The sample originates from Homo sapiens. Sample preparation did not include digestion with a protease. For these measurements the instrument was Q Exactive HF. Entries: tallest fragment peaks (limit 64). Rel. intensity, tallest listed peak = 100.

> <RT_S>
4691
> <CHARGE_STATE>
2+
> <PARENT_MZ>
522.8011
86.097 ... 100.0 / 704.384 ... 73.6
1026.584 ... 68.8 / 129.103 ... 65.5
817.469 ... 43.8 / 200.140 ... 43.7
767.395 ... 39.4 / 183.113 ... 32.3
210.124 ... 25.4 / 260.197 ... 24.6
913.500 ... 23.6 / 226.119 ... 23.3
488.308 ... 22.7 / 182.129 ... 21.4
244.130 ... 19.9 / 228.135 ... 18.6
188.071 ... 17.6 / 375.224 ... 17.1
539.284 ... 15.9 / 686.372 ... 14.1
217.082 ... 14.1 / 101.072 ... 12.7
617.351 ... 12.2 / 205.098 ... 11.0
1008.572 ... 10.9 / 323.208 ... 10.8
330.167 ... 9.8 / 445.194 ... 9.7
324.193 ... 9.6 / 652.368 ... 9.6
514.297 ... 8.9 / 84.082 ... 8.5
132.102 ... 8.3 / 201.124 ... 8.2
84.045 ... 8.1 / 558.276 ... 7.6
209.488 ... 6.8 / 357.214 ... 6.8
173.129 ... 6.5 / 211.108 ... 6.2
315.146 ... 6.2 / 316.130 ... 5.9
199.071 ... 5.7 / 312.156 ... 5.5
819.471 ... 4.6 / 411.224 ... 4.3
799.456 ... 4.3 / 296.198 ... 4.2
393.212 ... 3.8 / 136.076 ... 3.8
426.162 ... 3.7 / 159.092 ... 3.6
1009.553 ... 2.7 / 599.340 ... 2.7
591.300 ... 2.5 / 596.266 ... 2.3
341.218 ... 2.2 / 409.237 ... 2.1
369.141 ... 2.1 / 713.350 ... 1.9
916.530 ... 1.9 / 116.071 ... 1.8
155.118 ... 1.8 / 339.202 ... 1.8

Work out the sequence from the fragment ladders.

Precursor m/z 522.8011 at 2+ works out to 1043.588 Da neutral mass.

y ladder (C-terminus first), start = water + proton (19.018):
y1 132.102: +113.084 = L/I
y2 260.197: +128.095 = K
y3 375.224: +115.027 = D
y4 488.308: +113.084 = L/I
y5 617.351: +129.043 = E
y6 704.384: +87.033 = S
y7 817.469: +113.085 = L/I
y8 916.530: +99.061 = V
The whole peptide (MH+) lies 128.06 above the last y ion, matching Q

b series, N-terminal residue first, counted from a proton (1.007):
b2 228.135: +227.128 = a gap, perhaps A + R, or L/I + N, or Q + V
b3 341.218: +113.083 = L/I
b? 913.500: +572.282 = an unresolved gap
Final b -> MH+ less water: 113.08 = L/I

The peptide that matches is QVISELDKL, with a calculated mass of 1043.586 Da. Caveat: nothing in these steps tells L from I.

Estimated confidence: 99%
Matched peaks: 84.045 [imm E-H2O], 84.082 [imm K-NH3], 86.097 [imm L/I], 101.072 [a1], 132.102 [y1], 173.129 [int(IS-CO)], 183.113 [int(IS-H2O)], 199.071 [int(SE-H2O)], 200.140 [a2], 201.124 [int(IS)], 210.124 [b2-H2O], 211.108 [b2-NH3], 217.082 [int(SE)], 228.135 [b2], 244.130 [int(DK)], 260.197 [y2], 312.156 [int(ISE-H2O)], 323.208 [b3-H2O], 324.193 [b3-NH3], 330.167 [int(ISE)], 341.218 [b3], 357.214 [y3-H2O], 375.224 [y3], 409.237 [y7 2+], 411.224 [b4-NH3], 445.194 [int(SELD)], 488.308 [y4], 539.284 [b5-H2O], 599.340 [y5-H2O], 617.351 [y5], 652.368 [b6-H2O], 686.372 [y6-H2O], 704.384 [y6], 767.395 [b7-H2O], 799.456 [y7-H2O], 817.469 [y7], 913.500 [b8], 916.530 [y8]